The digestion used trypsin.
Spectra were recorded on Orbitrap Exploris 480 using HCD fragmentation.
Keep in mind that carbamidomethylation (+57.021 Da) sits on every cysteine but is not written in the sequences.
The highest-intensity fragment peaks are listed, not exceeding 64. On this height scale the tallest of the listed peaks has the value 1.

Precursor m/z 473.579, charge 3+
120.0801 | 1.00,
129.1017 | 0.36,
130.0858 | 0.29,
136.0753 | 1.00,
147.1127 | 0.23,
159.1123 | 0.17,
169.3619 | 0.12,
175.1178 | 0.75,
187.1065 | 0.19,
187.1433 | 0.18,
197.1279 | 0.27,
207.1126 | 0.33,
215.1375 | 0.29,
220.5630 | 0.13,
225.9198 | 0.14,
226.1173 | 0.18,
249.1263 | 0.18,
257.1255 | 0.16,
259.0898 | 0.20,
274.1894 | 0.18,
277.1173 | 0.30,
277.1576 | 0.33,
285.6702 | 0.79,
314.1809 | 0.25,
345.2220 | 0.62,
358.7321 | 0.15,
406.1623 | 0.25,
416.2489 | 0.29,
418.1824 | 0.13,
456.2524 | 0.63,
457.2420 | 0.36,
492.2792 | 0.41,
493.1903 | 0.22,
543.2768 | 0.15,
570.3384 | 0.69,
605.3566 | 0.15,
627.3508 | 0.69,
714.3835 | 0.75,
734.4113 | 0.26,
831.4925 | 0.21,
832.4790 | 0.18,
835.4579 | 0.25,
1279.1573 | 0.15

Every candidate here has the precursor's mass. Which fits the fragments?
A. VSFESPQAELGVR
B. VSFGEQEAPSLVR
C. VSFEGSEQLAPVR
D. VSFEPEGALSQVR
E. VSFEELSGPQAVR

Chosen: E (VSFEELSGPQAVR). b and y ions matched in the spectrum: 4 for A, 4 for B, 4 for C, 4 for D and 10 for E.

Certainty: firm
Assignments: imm. F at 120.0801, a2 at 159.1123, y1 at 175.1178, b2 at 187.1065, internal-PQ at 226.1173, internal-EE at 259.0898, y2 at 274.1894, internal-FE at 277.1173, y5-NH3(2+) at 277.1576, y5(2+) at 285.6702, y6(2+) at 314.1809, y3 at 345.2220, y4-NH3 at 456.2524, internal-SFEE at 493.1903, y10(2+) at 543.2768, y5 at 570.3384, y6 at 627.3508, y7 at 714.3835